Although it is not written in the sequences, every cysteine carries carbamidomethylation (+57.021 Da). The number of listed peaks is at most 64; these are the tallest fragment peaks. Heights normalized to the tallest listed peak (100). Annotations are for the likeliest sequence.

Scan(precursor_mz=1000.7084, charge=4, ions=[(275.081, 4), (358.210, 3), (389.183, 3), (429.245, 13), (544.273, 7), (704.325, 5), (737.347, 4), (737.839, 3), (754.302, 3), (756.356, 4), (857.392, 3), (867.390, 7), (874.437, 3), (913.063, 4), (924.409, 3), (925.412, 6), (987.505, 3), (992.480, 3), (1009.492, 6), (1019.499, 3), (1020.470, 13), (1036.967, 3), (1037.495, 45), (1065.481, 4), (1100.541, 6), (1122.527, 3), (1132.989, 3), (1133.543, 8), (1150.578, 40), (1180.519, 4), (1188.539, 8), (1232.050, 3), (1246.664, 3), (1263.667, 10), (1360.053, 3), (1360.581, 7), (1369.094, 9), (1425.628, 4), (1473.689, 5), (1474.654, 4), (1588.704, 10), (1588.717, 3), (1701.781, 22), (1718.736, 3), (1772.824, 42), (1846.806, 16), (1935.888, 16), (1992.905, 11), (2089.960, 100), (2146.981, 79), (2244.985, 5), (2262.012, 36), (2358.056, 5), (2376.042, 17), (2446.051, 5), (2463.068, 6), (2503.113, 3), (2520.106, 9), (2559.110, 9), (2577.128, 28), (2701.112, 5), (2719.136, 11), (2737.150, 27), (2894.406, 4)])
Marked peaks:
358.210 → y3
429.245 → y4
544.273 → y5
756.356 → y7
1100.541 → y10
1473.689 → y13
737.347 → y13 2+
1588.704 → y14
1701.781 → y15
1772.824 → y16
1935.888 → y17
1992.905 → y18
2089.960 → y19
2146.981 → y20
2262.012 → y21
2376.042 → y22
1188.539 → y22 2+
2463.068 → y23
1232.050 → y23 2+
2520.106 → y24
2577.128 → y25
2737.150 → y26
1369.094 → y26 2+
913.063 → y26 3+
1425.628 → y27 2+
754.302 → b6
867.390 → b7
924.409 → b8
1037.495 → b9
1150.578 → b10
1263.667 → b11
1036.967 → y19-NH3 2+
1065.481 → y20-NH3 2+
2244.985 → y21-NH3
2358.056 → y22-H2O
2446.051 → y23-NH3
2503.113 → y24-NH3
2559.110 → y25-H2O
2719.136 → y26-H2O
1360.581 → y26-NH3 2+
1020.470 → b9-NH3
1133.543 → b10-NH3
275.081 → NC internal
389.183 → PGYA internal
704.325 → PYSENL internal
Assignment: YPYSENLGILICGGSNN(+0.98)GPGYALDNCVSTRPDDANPK 0.90 / YPYSENLGILICGGSN(+0.98)NGPGYALDNCVSTRPDDANPK 0.05
Too few site-determining ions to place the modification firmly.
PTMs: deamidation on N17
Molecular formula: C170H259N47O61S2
Bonds covered: 24 of 36
Protein's organism: Sordaria macrospora

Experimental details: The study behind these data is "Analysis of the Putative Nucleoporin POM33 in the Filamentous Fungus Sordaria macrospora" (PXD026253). Sample source (organism): Sordaria macrospora. The sample: material: mycelium; medium: biomalt maize medium (BMM), liquid; time: 3 days growth; extract: anti-TagRFP-T pulldown, in-gel tryptic digest. Digestion enzyme: trypsin. MS/MS acquired on Q Exactive HF. Multiply charged fragments may be listed at their singly charged m/z, since the data were charge-deconvoluted.